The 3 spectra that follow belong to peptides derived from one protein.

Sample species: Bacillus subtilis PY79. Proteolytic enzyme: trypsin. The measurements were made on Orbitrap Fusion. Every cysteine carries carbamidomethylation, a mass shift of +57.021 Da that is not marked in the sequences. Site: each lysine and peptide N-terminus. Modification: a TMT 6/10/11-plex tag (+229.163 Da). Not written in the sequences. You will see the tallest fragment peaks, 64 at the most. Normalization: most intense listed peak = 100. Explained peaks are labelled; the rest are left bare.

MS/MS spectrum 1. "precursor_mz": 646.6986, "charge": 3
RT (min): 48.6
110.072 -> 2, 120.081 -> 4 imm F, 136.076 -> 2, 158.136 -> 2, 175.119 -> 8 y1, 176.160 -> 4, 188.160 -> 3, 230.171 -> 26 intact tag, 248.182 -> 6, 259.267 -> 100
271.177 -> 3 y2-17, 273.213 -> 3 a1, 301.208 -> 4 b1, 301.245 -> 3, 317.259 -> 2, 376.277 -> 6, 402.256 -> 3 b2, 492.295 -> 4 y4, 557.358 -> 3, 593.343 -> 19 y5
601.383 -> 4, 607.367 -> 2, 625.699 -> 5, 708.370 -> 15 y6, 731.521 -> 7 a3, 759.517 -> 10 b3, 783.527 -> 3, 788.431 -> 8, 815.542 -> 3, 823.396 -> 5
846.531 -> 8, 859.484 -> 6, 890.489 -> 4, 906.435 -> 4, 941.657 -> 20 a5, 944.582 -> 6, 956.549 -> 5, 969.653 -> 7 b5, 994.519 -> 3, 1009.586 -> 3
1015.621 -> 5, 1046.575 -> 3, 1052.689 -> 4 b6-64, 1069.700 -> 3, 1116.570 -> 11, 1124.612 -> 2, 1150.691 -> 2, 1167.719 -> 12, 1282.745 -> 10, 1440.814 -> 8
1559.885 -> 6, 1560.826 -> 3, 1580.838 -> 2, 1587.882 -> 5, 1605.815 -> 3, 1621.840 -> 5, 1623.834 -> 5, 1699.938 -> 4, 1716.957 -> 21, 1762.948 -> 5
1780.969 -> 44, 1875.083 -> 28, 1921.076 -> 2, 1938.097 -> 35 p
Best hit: ATKPIM(+15.99)NDTGFIR
Confidence: confident, 99%

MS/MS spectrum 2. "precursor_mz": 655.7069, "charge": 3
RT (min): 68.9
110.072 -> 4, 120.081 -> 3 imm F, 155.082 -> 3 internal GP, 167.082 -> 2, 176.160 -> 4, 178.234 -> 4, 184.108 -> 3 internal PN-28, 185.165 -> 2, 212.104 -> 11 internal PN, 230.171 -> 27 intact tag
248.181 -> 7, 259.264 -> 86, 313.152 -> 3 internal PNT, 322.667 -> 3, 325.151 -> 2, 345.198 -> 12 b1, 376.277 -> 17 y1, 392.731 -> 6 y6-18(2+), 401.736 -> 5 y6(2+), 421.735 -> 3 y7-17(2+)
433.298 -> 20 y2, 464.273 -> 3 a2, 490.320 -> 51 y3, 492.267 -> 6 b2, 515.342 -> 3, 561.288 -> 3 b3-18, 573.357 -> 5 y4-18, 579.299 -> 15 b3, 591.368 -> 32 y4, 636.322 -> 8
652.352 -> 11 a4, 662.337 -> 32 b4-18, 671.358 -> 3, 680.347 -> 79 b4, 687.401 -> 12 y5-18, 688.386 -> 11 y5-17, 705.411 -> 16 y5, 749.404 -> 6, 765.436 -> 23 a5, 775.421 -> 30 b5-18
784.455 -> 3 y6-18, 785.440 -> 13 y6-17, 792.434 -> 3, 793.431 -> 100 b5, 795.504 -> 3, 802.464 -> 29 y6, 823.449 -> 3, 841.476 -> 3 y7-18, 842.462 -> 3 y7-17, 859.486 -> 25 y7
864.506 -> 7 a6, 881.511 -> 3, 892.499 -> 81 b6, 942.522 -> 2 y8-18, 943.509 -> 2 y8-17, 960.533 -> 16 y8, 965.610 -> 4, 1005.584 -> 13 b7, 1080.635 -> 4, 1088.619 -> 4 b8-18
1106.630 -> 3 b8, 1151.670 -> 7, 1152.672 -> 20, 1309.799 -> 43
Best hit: DFSTIVITGPNTGGK
Confidence: confident, 99%

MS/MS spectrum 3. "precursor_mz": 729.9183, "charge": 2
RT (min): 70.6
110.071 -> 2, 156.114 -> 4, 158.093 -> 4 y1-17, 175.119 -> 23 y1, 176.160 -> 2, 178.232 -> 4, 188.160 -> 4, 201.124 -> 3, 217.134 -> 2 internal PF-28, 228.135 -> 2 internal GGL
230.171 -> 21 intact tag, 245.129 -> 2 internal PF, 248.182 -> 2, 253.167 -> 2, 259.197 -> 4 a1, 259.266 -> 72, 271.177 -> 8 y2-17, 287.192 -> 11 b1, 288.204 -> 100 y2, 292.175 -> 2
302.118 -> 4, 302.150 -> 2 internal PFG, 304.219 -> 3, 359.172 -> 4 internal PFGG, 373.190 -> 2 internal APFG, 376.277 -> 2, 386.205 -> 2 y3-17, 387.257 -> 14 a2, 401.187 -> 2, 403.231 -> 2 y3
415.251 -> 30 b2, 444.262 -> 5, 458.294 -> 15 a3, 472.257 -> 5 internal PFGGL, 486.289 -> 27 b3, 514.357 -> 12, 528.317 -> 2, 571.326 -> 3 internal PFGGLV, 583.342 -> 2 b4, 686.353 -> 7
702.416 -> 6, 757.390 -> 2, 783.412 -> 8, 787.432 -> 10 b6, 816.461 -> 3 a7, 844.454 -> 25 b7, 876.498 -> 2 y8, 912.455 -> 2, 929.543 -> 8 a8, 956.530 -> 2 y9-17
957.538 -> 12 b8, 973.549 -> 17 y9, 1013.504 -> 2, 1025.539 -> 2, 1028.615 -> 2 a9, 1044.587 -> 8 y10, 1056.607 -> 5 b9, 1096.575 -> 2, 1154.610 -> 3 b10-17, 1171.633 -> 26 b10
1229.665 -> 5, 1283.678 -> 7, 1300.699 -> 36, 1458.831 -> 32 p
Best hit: GQAPFGGLVDIR
Confidence: confident, 99%

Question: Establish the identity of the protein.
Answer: Putative endonuclease MutS2 (mutSB, P94545).

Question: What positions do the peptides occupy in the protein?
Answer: GQAPFGGLVDIR (61-72), ATKPIMNDTGFIR (291-303), DFSTIVITGPNTGGK (327-341).

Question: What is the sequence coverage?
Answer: 5%, that is 40 of 785 residues.